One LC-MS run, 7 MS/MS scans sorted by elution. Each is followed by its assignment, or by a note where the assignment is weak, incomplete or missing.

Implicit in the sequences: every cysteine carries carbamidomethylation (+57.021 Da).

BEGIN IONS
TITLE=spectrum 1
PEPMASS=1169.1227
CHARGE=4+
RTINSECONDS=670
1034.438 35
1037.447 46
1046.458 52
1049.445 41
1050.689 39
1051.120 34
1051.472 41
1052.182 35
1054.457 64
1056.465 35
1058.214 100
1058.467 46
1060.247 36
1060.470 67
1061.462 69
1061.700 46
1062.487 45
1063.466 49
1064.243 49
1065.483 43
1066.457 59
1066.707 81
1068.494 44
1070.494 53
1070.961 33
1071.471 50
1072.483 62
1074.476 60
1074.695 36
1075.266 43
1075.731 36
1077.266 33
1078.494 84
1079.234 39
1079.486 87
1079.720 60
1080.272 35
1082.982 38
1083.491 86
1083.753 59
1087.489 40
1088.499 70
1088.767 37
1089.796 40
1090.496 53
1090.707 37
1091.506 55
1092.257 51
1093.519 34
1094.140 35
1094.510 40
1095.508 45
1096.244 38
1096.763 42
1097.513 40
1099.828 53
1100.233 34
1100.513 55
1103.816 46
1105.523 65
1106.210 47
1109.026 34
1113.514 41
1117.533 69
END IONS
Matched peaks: no ion series assigned
Potential peptides: no reliable match

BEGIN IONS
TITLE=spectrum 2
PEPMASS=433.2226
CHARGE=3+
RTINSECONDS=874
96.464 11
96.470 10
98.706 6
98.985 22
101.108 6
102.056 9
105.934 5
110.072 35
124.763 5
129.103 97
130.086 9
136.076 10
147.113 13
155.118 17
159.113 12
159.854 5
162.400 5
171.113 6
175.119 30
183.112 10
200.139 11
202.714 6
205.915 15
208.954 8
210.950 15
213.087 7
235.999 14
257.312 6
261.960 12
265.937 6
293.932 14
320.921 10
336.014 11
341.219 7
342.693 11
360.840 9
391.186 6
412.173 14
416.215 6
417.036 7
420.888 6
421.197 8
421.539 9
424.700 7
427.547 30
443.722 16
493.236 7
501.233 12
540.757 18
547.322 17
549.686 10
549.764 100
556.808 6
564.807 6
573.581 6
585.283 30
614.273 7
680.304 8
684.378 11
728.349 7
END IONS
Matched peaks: 175.119 y1+ | 547.322 y5+ | 684.378 y6+ | 342.693 y6++ | 443.722 y8++ | 501.233 y9++ | 549.764 y10++ | 585.283 y11++ | 200.139 b2+ | 614.273 b6+ | 540.757 y10-H2O++ | 183.112 b2-NH3+ | 101.108 a1+ | 427.547 precursor-NH3+++ | 213.087 internal PD | 110.072 imm(H)
Potential peptides:
1. KAPDSDHSTAIR | high
Taxon: Pristionchus pacificus

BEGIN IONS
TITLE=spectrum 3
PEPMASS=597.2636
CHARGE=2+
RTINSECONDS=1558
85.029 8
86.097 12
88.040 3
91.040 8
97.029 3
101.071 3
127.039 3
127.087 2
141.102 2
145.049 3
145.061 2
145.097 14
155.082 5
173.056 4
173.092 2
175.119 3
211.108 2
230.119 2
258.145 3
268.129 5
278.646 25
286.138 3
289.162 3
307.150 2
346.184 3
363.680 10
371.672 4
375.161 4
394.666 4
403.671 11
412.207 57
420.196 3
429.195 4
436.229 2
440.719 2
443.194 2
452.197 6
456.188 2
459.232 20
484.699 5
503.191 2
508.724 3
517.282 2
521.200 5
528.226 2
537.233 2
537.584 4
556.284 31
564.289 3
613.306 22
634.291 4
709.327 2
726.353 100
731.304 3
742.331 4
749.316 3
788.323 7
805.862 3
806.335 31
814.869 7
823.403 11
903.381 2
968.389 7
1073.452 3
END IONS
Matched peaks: 175.119 y1+ | 289.162 y2+ | 436.229 y3+ | 564.289 y4+ | 173.092 a2+ | 88.040 imm(D) | 101.071 imm(Q)
Potential peptides:
1. EAGDEQQFNR | low

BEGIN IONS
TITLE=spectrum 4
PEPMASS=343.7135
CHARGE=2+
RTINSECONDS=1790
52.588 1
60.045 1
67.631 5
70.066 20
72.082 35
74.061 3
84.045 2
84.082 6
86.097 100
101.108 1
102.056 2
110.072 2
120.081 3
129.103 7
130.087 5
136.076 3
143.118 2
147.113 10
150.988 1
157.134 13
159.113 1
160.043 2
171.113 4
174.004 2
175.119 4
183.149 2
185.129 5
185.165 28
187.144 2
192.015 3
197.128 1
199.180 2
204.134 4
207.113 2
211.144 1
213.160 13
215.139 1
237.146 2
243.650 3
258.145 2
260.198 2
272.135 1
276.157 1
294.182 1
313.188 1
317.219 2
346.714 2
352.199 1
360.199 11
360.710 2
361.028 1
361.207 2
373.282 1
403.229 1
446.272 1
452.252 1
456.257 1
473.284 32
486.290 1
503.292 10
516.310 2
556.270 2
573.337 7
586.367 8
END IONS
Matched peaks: 147.113 y1+ | 403.229 y4+ | 516.310 y5+ | 573.337 y6+ | 171.113 b2+ | 129.103 y1-H2O+ | 130.087 y1-NH3+ | 452.252 b5-NH3+ | 143.118 a2+ | 84.082 imm(K-NH3) | 86.097 imm(L/I) | 101.108 imm(K)
Potential peptides:
1. LGINAAK | medium

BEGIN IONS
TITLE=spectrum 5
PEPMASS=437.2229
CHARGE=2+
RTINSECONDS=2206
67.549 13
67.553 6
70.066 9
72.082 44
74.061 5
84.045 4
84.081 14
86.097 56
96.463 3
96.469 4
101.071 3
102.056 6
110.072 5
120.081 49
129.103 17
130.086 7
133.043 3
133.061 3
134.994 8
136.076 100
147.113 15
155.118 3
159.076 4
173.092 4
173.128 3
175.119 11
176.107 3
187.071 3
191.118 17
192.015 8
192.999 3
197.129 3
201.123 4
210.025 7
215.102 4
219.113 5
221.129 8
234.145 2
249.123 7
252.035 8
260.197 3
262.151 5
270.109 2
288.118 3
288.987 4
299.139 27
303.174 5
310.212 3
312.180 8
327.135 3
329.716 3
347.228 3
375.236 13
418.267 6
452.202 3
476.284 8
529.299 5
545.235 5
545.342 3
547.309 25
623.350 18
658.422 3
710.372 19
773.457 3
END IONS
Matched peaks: 147.113 y1+ | 260.197 y2+ | 347.228 y3+ | 418.267 y4+ | 547.309 y5+ | 710.372 y6+ | 327.135 b2+ | 129.103 y1-H2O+ | 130.086 y1-NH3+ | 201.123 y4-NH3++ | 529.299 y5-H2O+ | 299.139 a2+ | 159.076 internal AS | 270.109 internal EAS-H2O | 288.118 internal EAS | 84.045 imm(E-H2O) | 84.081 imm(K-NH3) | 86.097 imm(L/I) | 102.056 imm(E) | 136.076 imm(Y)
Potential peptides:
1. YYEASIK | high
Taxon: Pristionchus pacificus

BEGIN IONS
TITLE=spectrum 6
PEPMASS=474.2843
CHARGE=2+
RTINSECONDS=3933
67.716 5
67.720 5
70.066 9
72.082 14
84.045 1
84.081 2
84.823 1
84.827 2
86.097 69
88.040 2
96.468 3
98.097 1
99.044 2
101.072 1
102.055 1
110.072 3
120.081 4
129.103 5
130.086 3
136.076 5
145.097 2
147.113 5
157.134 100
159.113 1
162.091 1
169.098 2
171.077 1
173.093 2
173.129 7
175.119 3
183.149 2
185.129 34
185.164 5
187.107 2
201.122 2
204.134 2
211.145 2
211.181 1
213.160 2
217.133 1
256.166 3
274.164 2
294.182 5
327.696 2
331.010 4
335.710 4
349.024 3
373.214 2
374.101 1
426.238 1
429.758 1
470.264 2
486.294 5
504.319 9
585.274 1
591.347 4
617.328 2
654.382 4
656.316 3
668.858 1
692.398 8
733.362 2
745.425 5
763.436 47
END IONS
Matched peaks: 147.113 y1+ | 294.182 y2+ | 504.319 y4+ | 591.347 y5+ | 692.398 y6+ | 763.436 y7+ | 185.129 b2+ | 256.166 b3+ | 654.382 b7+ | 129.103 y1-H2O+ | 130.086 y1-NH3+ | 745.425 y7-H2O+ | 373.214 y7-H2O++ | 429.758 y8-H2O++ | 426.238 b5-H2O+ | 157.134 a2+ | 145.097 internal AT-CO | 173.093 internal AT | 183.149 internal PL-CO | 211.145 internal PL | 70.066 imm(P) | 84.081 imm(K-NH3) | 86.097 imm(L/I) | 120.081 imm(F)
Potential peptides:
1. AIATSPLFK | medium

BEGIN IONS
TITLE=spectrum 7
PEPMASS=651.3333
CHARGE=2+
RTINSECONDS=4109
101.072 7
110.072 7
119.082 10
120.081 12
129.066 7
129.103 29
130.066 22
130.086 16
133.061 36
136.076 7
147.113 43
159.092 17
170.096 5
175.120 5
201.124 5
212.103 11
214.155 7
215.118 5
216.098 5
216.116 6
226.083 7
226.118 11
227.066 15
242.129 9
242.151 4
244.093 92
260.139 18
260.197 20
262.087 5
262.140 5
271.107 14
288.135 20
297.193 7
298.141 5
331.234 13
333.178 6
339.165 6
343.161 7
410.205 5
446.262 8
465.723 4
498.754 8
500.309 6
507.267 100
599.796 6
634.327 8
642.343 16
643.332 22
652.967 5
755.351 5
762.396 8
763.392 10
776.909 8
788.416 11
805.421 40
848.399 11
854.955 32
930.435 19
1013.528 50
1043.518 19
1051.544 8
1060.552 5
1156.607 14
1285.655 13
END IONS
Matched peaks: no ion series assigned
Potential peptides: no reliable match

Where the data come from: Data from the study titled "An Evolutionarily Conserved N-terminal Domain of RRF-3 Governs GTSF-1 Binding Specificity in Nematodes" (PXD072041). Species in the dataset: Caenorhabditis briggsae and Pristionchus pacificus. Conditions of this sample: material: whole animals (gravid adults); genotype: wild type; treatment: IgG control (rabbit IgG); time: adult; extract: immunoprecipitation. The protease used was trypsin. The measurements used Q Exactive Plus as the mass spectrometer and HCD for fragmentation.